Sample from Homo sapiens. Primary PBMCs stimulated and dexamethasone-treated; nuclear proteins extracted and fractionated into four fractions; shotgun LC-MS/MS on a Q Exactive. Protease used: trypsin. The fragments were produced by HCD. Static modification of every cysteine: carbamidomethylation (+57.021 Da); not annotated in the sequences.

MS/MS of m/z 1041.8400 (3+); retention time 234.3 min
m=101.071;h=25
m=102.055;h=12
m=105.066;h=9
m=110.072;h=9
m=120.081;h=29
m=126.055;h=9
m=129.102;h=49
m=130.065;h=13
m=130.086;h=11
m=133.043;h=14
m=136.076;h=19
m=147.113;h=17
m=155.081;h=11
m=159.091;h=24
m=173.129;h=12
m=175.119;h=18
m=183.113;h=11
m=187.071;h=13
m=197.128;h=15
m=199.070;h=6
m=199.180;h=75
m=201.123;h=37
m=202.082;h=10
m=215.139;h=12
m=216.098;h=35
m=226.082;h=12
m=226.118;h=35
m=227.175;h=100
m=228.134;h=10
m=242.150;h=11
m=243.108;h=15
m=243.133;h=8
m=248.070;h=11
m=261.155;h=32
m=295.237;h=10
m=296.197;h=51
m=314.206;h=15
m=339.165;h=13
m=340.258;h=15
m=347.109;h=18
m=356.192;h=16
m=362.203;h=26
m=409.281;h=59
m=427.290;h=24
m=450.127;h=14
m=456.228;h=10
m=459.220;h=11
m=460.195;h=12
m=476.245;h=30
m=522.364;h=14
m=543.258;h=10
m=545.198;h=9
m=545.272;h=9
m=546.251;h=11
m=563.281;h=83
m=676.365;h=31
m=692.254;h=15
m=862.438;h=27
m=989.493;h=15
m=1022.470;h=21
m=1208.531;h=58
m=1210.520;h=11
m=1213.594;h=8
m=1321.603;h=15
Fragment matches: 147.113: y1 +K, 261.155: y2 +N, 362.203: y3 +T, 476.245: y4 +N, 563.281: y5 +S, 676.365: y6 +L, 862.438: y7 +W, 1022.470: y8 +C, 1208.531: y10 +GE, 1321.603: y11 +L, 227.175: b2 +LL, 340.258: b3 +I, 427.290: b4 +S, 989.493: b9, 129.102: y1-H2O, 130.086: y1-NH3, 459.220: y4-NH3, 545.272: y5-H2O, 546.251: y5-NH3, 409.281: b4-H2O, 522.364: b5-H2O, 199.180: a2, 173.129: internal IS-CO, 183.113: internal IS-H2O, 187.071: internal GE, 201.123: internal IS, 202.082: internal SN, 215.139: internal LE-CO, 216.098: internal SQ, 228.134: internal LN, 242.150: internal QL, 243.108: internal NQ, 243.133: internal LE, 248.070: internal SC, 296.197: internal LIS-H2O, 314.206: internal LIS, 356.192: internal QLN, 450.127: internal SCSD, 101.071: immonium Q, 102.055: immonium E, 133.043: immonium C(cam), 159.091: immonium W
Leading candidate: LLISISCSDLESQLNQLGECWLSNTNK isolated at M+1 (0.25) or LLISISCSDLESQ(+0.98)LNQLGECWLSNTNK (0.25) or LLISISCSDLESQLN(+0.98)QLGECWLSNTNK (0.20) or LLISISCSDLESQLNQ(+0.98)LGECWLSNTNK (0.15)
Protein: Nesprin-1 (SYNE1, Q8NF91); Location: 6756-6782